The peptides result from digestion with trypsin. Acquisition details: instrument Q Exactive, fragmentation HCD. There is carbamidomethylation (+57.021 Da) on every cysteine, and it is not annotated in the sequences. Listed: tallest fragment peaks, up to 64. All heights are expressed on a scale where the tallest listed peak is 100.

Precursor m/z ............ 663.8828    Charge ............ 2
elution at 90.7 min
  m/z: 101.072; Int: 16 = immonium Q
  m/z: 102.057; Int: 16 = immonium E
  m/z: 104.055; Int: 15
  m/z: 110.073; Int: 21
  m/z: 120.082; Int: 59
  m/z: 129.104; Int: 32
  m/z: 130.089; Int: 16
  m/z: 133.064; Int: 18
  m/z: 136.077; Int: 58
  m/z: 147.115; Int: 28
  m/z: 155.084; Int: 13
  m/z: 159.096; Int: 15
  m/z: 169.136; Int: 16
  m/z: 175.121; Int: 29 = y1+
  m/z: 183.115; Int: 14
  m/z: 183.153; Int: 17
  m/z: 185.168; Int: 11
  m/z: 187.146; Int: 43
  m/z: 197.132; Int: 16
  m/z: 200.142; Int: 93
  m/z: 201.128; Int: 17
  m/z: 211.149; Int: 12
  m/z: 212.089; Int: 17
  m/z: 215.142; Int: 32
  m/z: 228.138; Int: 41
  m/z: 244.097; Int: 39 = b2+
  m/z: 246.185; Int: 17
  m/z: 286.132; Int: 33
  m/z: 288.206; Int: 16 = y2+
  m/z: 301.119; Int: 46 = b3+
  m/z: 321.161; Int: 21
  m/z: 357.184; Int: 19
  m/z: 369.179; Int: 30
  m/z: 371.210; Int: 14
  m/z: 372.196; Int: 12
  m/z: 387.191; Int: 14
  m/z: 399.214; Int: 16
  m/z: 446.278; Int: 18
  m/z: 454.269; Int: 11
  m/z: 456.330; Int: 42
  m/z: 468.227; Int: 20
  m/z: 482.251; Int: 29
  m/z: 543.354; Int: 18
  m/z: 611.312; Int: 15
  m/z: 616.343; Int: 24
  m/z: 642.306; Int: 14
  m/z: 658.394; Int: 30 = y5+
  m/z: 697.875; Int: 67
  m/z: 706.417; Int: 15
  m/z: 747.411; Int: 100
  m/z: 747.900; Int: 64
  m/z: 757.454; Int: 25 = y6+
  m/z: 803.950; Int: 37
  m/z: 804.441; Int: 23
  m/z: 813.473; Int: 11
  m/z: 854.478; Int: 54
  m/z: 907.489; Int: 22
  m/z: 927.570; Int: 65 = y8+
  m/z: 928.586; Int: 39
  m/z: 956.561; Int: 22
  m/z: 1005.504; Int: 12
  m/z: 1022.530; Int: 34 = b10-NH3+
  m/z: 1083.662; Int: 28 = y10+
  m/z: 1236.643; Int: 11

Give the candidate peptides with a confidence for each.
DQGVGLVLQELR (confidence 99%)